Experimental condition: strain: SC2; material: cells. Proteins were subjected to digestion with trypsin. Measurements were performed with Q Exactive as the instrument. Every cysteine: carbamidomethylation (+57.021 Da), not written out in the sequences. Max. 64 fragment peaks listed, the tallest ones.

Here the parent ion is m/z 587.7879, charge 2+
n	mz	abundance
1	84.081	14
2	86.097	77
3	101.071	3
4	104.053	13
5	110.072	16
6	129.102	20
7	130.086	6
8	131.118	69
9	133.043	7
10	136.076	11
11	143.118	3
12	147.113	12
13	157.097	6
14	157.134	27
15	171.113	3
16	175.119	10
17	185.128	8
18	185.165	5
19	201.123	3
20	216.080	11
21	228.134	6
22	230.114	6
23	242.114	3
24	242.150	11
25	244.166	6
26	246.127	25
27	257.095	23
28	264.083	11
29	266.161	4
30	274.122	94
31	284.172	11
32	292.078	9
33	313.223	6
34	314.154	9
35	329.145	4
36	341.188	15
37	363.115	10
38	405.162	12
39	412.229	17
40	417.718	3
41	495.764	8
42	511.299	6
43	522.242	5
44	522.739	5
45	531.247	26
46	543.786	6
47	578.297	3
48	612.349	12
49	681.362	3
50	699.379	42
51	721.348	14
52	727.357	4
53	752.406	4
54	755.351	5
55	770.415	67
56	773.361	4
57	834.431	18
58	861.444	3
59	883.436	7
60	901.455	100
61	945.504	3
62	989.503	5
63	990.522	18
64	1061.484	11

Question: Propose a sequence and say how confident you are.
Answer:
1. LCMASTVAGHK 99%

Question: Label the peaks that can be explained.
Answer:
ion	m/z
y1	147.113
y2	284.172
y4	412.229
y5	511.299
y6	612.349
y7	699.379
y8	770.415
y9	901.455
y10	1061.484
y10^2+	531.247
b2	274.122
b3	405.162
y1-18	129.102
y1-17	130.086
y2-18	266.161
y7-18	681.362
y8-18	752.406
y9-18	883.436
y10-18^2+	522.242
a2	246.127
int VA-28	143.118
int VA	171.113
int TV	201.123
int VAG	228.134
int CM-28	264.083
int CM	292.078
int CMA	363.115
imm(K-17)	84.081
imm(L/I)	86.097
imm(M)	104.053
imm(H)	110.072
imm(C(cam))	133.043
y10-18^2+ isotope	522.739